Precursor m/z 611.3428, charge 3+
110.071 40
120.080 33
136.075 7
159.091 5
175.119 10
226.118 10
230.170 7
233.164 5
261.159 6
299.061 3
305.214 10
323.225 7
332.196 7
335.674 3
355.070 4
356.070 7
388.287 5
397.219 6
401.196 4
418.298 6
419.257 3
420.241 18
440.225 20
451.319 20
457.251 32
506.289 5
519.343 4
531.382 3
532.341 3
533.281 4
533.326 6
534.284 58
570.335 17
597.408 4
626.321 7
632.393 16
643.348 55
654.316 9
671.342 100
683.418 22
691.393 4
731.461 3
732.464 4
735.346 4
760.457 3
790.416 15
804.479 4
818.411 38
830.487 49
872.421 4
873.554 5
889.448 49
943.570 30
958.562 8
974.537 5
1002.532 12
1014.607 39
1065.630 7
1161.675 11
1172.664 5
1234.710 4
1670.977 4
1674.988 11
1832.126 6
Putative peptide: [TMTpro]-DNHFAIFIIPQGR
Posterior probability: 99%
Molecular formula: C79[13C]7H131N21[15N]2O21
Calculated monoisotopic mass: 1831.0065 Da
Share of listed intensity explained: 78%
Taxon: Mus musculus
Neutral mass: 1831.007 Da
Matched peaks:
110.071 40 H immonium
120.080 33 F immonium
136.075 7 n/a
159.091 5 n/a
175.119 10 y1
226.118 10 int. PQ
230.170 7 n/a
233.164 5 int. IF-CO
261.159 6 int. IF
299.061 3 n/a
305.214 10 whole tag
323.225 7 n/a
332.196 7 int. FAI
335.674 3 n/a
355.070 4 n/a
356.070 7 n/a
388.287 5 n/a
397.219 6 n/a
401.196 4 b4-NH3^2
418.298 6 n/a
419.257 3 n/a
420.241 18 b1
440.225 20 y4-NH3
451.319 20 n/a
457.251 32 y4
506.289 5 a2
519.343 4 n/a
531.382 3 n/a
532.341 3 n/a
533.281 4 n/a
533.326 6 n/a
534.284 58 b2
570.335 17 y5
597.408 4 n/a
626.321 7 n/a
632.393 16 n/a
643.348 55 a3
654.316 9 b3-NH3
671.342 100 b3
683.418 22 y6
691.393 4 n/a
731.461 3 n/a
732.464 4 n/a
735.346 4 n/a
760.457 3 n/a
790.416 15 a4
804.479 4 n/a
818.411 38 b4
830.487 49 y7
872.421 4 b5-NH3
873.554 5 n/a
889.448 49 b5
943.570 30 y8
958.562 8 n/a
974.537 5 a6
1002.532 12 b6
1014.607 39 y9
1065.630 7 n/a
1161.675 11 y10
1172.664 5 n/a
1234.710 4 n/a
1670.977 4 n/a
1674.988 11 n/a
1832.126 6 n/a
Probable co-eluting peptide: [TMTpro]-RVVPSDLYPLVLR, charge 3, m/z 611.04; its peaks: y5 597.408, y7 873.554, b6 958.562, y10 1172.664, b8 1234.710

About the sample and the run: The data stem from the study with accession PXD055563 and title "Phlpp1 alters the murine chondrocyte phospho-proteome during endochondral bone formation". Sample source (organism): Mus musculus. The sample: material: chondrocytes; extract: total protein (unenriched); fraction: 03. Digestion: trypsin. Note that the instrument was Orbitrap Fusion Lumos.